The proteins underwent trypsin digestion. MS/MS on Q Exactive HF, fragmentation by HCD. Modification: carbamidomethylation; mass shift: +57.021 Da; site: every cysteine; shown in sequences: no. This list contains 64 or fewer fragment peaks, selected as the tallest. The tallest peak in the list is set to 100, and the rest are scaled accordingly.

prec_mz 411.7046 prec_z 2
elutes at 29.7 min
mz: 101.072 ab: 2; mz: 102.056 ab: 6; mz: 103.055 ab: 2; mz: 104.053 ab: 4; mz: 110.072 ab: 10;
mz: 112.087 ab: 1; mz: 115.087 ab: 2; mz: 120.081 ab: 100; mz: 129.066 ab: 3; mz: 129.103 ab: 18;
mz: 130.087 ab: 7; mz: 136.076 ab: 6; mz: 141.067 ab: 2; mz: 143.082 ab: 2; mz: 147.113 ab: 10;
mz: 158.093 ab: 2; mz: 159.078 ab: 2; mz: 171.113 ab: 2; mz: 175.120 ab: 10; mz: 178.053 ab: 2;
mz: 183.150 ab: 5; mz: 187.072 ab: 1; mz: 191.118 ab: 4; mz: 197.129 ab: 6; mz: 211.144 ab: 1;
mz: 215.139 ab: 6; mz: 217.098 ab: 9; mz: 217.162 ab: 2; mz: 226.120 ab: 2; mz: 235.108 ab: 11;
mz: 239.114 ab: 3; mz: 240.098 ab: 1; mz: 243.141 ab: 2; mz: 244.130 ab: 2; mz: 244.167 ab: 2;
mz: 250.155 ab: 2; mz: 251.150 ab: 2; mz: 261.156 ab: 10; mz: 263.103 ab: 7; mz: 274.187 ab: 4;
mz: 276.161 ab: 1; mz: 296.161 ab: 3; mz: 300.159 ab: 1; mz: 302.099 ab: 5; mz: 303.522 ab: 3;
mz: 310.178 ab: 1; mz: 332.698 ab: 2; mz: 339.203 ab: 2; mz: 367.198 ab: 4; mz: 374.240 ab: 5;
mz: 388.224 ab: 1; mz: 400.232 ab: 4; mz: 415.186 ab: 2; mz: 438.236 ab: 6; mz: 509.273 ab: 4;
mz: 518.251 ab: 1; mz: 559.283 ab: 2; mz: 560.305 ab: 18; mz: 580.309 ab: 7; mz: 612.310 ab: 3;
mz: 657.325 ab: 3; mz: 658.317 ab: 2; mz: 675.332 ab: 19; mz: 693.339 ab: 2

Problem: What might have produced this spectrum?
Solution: FDGELNK
Confidence: very strong

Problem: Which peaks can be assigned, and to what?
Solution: 102.056: imm. E, 120.081: imm. F, 129.103: y1-H2O, 130.087: y1-NH3, 147.113: y1, 159.078: int GE-CO, 187.072: int GE, 235.108: a2, 243.141: y4-H2O++, 244.130: y2-NH3, 261.156: y2, 263.103: b2, 302.099: int DGE, 374.240: y3, 415.186: int DGEL, 560.305: y5, 657.325: y6-H2O, 675.332: y6

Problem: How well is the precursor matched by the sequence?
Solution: The deviation from the calculated m/z of 411.7032 is +3.3 ppm.

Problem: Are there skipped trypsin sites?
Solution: Zero missed sites.

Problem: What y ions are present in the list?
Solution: y1, y2, y3, y5 and y6.